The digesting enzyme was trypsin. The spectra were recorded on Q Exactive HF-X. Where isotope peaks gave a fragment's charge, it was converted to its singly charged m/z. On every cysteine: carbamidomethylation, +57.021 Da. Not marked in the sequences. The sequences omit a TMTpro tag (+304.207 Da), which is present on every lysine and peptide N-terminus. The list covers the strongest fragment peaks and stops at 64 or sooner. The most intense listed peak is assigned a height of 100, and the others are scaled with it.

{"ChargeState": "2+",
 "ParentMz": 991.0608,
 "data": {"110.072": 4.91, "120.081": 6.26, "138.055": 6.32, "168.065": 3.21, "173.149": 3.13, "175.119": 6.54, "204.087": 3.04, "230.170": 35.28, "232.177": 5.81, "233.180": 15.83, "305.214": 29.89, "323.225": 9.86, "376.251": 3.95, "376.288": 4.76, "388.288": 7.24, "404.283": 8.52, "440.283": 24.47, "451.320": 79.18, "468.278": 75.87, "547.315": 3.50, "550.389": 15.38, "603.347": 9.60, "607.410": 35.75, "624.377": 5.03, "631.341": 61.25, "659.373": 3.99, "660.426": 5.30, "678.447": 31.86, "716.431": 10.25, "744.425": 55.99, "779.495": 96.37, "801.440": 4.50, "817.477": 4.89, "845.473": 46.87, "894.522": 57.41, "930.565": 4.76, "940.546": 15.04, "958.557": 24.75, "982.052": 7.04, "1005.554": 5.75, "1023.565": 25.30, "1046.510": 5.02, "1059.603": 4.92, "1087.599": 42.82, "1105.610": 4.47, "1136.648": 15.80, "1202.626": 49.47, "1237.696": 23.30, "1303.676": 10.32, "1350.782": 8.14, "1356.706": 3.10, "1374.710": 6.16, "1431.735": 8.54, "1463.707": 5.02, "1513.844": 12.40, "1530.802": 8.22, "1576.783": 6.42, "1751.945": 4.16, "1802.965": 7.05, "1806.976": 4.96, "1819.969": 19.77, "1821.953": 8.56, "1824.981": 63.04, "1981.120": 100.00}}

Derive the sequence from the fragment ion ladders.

Given a precursor m/z of 991.0608 and a charge of 2+, the neutral mass equals 1980.107 Da.

Start at 19.018 (water plus a proton) and follow the y series from the C-terminus:
y1 451.320: +432.302 = K(+304.21)
y2 550.389: +99.069 = V
y3 607.410: +57.021 = G
y4 678.447: +71.037 = A
y5 779.495: +101.048 = T
y6 894.522: +115.027 = a gap consistent with D
y7 1023.565: +129.043 = E
y8 1136.648: +113.083 = L/I
y9 1237.696: +101.048 = T
y10 1350.782: +113.086 = L/I
y11 1513.844: +163.062 = Y
End of the y ladder to MH+: 467.27 = Y with the terminal +304.21

b series, reading in from the N-terminus, initial value a proton (1.007):
b1 468.278: +467.271 = Y with the terminal +304.21
b2 631.341: +163.063 = Y
b3 744.425: +113.084 = L/I
b4 845.473: +101.048 = T
b5 958.557: +113.084 = L/I
b6 1087.599: +129.042 = E
b7 1202.626: +115.027 = a gap consistent with D
b8 1303.676: +101.050 = T
b9 1374.710: +71.034 = A
b10 1431.735: +57.025 = G
b11 1530.802: +99.067 = V
Difference between MH+ less water and the last b ion: 432.30 = K(+304.21)

Partial sequence: YYLTLE{115.027}TAGVK. I and L are not distinguished.

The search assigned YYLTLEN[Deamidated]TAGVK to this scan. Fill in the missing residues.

The gap of 115.027 is N[Deamidated], calculated 115.027.
The whole peptide comes to 1980.106 Da, against 1980.107 measured.

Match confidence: very strong, 99%
Assignments: 451.32 is y1 +K | 550.39 is y2 +V | 607.41 is y3 +G | 678.45 is y4 +A | 779.50 is y5 +T | 894.52 is y6 +N[Deamidated] | 1023.57 is y7 +E | 1136.65 is y8 +L | 1237.70 is y9 +T | 1350.78 is y10 +L | 1513.84 is y11 +Y | 468.28 is b1 +Y | 631.34 is b2 +Y | 744.43 is b3 +L | 845.47 is b4 +T | 958.56 is b5 +L | 1087.60 is b6 +E | 1202.63 is b7 +N[Deamidated] | 1303.68 is b8 +T | 1374.71 is b9 +A | 1431.74 is b10 +G | 1530.80 is b11 +V | 1005.55 is y7-H2O | 940.55 is b5-H2O | 1356.71 is b9-H2O | 440.28 is a1 | 603.35 is a2 | 716.43 is a3 | 817.48 is a4 | 930.57 is a5 | 1059.60 is a6 | 982.05 is p-H2O++ | 1981.12 is p | 305.21 is cleaved tag